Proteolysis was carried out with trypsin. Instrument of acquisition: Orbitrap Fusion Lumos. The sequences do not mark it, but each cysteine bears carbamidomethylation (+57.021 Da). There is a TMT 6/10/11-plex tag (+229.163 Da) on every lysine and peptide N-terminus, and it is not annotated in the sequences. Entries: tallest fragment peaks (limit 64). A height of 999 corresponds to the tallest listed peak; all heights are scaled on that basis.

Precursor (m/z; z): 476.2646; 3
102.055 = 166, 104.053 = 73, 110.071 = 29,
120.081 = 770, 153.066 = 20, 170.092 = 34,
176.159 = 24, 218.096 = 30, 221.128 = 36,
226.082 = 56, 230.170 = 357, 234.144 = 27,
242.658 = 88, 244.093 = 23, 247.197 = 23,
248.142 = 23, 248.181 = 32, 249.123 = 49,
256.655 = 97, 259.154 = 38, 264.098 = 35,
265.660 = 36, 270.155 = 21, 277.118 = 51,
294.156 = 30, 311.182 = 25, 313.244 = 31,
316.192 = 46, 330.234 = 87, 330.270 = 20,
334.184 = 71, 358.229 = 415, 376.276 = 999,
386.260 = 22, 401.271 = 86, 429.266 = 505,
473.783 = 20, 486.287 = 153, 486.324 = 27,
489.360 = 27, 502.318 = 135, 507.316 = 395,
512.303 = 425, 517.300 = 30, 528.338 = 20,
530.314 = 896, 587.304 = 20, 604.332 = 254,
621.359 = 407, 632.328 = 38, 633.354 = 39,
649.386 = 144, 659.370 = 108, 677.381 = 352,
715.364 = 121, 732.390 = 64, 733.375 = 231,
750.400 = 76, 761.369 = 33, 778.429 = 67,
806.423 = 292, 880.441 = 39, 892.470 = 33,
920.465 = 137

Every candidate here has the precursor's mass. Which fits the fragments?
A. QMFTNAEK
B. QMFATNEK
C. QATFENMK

Choice C, QATFENMK.

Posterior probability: 0.99
Assignments: 102.055 (imm(E)); 104.053 (imm(M)); 120.081 (imm(F)); 221.128 (internal TF-CO); 226.082 (internal EN-H2O); 230.170 (cleaved tag); 244.093 (internal EN); 249.123 (internal TF); 277.118 (internal FE); 311.182 (y3(2+)); 330.234 (a1); 358.229 (b1); 376.276 (y1); 401.271 (a2); 429.266 (b2); 502.318 (a3); 507.316 (y2); 512.303 (b3-H2O); 530.314 (b3); 604.332 (y3-NH3); 621.359 (y3); 649.386 (a4); 659.370 (b4-H2O); 677.381 (b4); 732.390 (y4-H2O); 733.375 (y4-NH3); 750.400 (y4); 778.429 (a5); 806.423 (b5); 880.441 (y5-NH3); 892.470 (a6); 920.465 (b6)